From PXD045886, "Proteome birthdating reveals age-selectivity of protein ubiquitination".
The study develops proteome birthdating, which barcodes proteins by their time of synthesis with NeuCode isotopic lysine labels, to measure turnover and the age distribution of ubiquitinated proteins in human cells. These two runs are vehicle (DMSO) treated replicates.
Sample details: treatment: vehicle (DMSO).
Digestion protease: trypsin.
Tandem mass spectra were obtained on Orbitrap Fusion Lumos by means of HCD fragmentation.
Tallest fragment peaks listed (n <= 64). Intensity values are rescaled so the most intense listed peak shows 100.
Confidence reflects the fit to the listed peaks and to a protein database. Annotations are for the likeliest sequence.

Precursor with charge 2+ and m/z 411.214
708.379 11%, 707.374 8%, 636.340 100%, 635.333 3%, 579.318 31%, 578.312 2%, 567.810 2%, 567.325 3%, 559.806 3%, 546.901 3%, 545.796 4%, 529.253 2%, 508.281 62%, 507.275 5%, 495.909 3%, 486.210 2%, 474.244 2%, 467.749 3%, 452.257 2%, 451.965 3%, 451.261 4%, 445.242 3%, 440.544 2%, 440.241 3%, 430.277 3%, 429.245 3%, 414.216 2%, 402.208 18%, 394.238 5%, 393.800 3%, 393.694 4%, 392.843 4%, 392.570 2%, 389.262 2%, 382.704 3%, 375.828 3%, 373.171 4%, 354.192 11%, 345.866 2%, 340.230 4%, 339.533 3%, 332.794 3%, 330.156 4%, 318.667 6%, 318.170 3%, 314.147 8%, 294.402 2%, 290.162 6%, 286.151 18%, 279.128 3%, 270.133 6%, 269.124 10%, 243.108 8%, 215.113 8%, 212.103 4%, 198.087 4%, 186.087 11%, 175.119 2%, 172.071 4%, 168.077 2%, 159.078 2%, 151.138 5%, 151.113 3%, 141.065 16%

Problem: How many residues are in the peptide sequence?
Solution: 10 amino acid residues.

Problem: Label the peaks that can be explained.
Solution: 151.138 y1, 168.077 b3-H2O, 172.071 GGG internal, 186.087 b3, 215.113 a4, 243.108 b4, 286.151 a5, 290.162 y6++, 314.147 b5, 354.192 y8++, 382.704 y9++, 394.238 y3, 402.208 p-H2O++, 451.261 y4, 508.281 y5, 579.318 y6, 636.340 y7, 707.374 y8

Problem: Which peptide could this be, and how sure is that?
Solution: GGAGAGGGWK[Label:2H(4)], probability 0.99

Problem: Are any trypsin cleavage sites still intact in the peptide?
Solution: Missed cleavages: none.

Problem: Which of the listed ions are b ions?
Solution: b3, b4 and b5.